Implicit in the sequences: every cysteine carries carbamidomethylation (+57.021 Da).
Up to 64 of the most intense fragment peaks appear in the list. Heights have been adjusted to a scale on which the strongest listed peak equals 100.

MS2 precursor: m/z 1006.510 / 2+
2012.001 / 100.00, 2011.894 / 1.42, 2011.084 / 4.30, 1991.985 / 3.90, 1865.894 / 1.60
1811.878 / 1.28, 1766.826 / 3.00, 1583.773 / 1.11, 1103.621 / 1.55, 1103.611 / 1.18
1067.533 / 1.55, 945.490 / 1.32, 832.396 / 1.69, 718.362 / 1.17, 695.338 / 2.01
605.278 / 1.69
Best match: SLLDEHHISYVIDEDVK
How sure: probable, 90%
Modified residues: none; Molecular formula: C89H138N22O31; Theoretical neutral mass: 2010.9898 Da; Cleavages seen: 9 of 16; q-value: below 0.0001; Taxon: Mus musculus
Peak annotations: y5 at 605.278, b6 at 695.338, y6 at 718.362, b7 at 832.396, b8 at 945.490, y9 at 1067.533, y13 at 1583.773, b15 at 1766.826, y15 at 1811.878, b16 at 1865.894, precursor at 2012.001

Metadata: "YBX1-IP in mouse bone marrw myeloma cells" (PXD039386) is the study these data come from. Source species: Mus musculus. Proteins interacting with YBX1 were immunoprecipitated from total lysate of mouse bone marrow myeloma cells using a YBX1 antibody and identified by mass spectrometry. Conditions of this sample: material: bone marrow myeloma cells; treatment: immunoprecipitation with anti-YBX1 antibody; extract: YBX1 immunoprecipitate, in-gel trypsin digest. Cleavage enzyme: trypsin. Spectra were acquired by CID fragmentation; the instrument was Q Exactive HF.